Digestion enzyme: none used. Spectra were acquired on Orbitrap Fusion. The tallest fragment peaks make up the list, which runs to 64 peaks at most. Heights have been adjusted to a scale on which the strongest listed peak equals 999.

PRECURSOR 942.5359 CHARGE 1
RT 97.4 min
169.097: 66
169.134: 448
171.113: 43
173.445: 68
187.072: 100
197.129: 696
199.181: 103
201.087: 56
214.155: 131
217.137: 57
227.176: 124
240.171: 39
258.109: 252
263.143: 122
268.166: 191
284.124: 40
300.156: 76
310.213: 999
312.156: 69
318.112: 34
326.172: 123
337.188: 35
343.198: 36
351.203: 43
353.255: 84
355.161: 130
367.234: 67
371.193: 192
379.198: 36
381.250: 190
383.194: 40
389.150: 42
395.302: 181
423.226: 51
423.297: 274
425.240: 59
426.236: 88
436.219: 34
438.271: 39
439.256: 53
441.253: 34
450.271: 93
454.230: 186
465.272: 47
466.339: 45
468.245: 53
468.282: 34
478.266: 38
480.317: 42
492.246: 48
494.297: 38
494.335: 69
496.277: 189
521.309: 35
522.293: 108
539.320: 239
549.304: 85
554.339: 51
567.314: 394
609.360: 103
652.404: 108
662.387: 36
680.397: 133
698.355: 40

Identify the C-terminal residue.
Leucine or isoleucine, L/I.

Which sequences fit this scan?
GEAPVLIMI
Probability: 99%

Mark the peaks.
* 567.314 = b6
* 258.109 = b3
* 539.320 = a6
* 454.230 = b5
* 680.397 = b7
* 355.161 = b4
* 263.143 = y2
* 652.404 = a7
* 187.072 = b2
* 426.236 = a5
* 549.304 = b6-H2O
* 662.387 = b7-H2O
* 436.219 = b5-H2O

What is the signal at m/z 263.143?
m/z 263.143 is due to y2, that is, the last 2 residues (MI), charge 1+.

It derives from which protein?
Solute carrier family 2, facilitated glucose transporter member 6 (SLC2A6, Q9UGQ3), residues 200 to 208.

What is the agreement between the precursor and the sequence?
Error +3.2 ppm vs. calculated m/z 942.5329.